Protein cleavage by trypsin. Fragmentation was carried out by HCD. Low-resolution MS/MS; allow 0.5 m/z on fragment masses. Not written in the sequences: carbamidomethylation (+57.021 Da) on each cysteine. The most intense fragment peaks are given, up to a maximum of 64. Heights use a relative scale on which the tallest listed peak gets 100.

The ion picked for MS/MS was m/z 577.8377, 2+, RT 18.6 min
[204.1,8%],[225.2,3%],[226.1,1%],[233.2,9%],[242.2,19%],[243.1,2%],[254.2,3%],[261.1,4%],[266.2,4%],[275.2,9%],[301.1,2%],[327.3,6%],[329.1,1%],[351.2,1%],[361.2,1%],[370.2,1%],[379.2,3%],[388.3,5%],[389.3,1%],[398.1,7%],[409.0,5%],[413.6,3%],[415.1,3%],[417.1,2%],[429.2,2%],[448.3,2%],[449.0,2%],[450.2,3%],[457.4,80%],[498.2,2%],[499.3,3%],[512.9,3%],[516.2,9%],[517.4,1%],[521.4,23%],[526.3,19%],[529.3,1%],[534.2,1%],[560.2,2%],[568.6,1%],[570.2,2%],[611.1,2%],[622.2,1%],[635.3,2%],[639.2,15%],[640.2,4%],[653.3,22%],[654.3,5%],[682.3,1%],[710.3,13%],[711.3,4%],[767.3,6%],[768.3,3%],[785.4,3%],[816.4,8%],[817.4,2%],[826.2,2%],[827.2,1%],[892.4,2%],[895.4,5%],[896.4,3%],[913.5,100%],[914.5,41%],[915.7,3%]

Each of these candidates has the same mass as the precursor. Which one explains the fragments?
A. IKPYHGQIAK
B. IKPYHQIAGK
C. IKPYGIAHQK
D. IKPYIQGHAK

IKPYHQIAGK, candidate B.

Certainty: 0.99
Peak labels: y2 (204.1) | b2-17 (225.2) | b2 (242.2) | y3 (275.2) | y6^2+ (327.3) | y4 (388.3) | y4 iso1 (389.3) | y8^2+ (457.4) | y5-17 (499.3) | y5 (516.2) | y5 iso1 (517.4) | y9^2+ (521.4) | b5 (639.2) | b5 iso1 (640.2) | y6 (653.3) | y6 iso1 (654.3) | b6 (767.3) | b6 iso1 (768.3) | y7 (816.4) | y7 iso1 (817.4) | y8-18 (895.4) | y8 (913.5) | y8 iso1 (914.5)